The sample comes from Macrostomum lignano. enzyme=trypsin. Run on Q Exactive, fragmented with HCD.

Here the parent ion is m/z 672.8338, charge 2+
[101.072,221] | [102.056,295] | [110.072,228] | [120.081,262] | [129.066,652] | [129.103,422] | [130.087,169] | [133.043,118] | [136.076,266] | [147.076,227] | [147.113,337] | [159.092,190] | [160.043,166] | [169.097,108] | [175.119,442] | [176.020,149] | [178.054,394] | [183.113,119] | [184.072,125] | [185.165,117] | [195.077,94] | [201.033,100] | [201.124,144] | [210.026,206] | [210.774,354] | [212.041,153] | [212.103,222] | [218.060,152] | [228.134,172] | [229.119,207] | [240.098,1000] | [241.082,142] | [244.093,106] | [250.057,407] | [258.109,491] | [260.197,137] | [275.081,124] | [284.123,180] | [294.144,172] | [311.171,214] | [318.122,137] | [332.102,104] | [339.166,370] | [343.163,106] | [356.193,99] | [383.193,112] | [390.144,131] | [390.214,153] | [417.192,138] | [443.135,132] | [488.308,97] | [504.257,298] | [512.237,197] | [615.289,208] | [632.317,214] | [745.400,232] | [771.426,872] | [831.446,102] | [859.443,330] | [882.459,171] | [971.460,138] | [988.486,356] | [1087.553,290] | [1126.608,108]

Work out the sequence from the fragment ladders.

At charge 2+, a precursor m/z of 672.8338 gives a neutral mass of 1343.653 Da.

y series (read from the C-terminus; start 19.018, water plus a proton):
y1 147.113: +128.095 = K
y3 390.214: +243.101 = a gap (could be D + Q, or E + N, or G + W, in either order)
y4 504.257: +114.043 = N
y5 632.317: +128.060 = Q
y6 745.400: +113.083 = L/I
y7 859.443: +114.043 = N
y8 988.486: +129.043 = E
y9 1087.553: +99.067 = V
What is left from the last y ion to MH+: 257.11 = a gap (could be A + W, or E + Q, in either order)

That gives <gap 257.11>VENLQN<gap 243.101>K; these steps do not settle the rest. L = Leu or Ile.

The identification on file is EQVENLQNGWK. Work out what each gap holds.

- EQ: calculated 257.101, observed 257.11
- GW: calculated 243.101, observed 243.101
Calculated mass 1343.647 Da; observed 1343.653 Da.

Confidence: secure, 99%
Interpreted peaks: y(1) at 147.113; y(3) at 390.214; y(4) at 504.257; y(5) at 632.317; y(6) at 745.400; y(7) at 859.443; y(8) at 988.486; y(9) at 1087.553; b(2) at 258.109; y(1)-18 at 129.103; y(1)-17 at 130.087; y(5)-17 at 615.289; y(8)-17 at 971.460; b(2)-18 at 240.098; b(2)-17 at 241.082; b(3)-18 at 339.166; a(1) at 102.056; internal VEN at 343.163; internal NLQ at 356.193; imm(Q) at 101.072; imm(W) at 159.092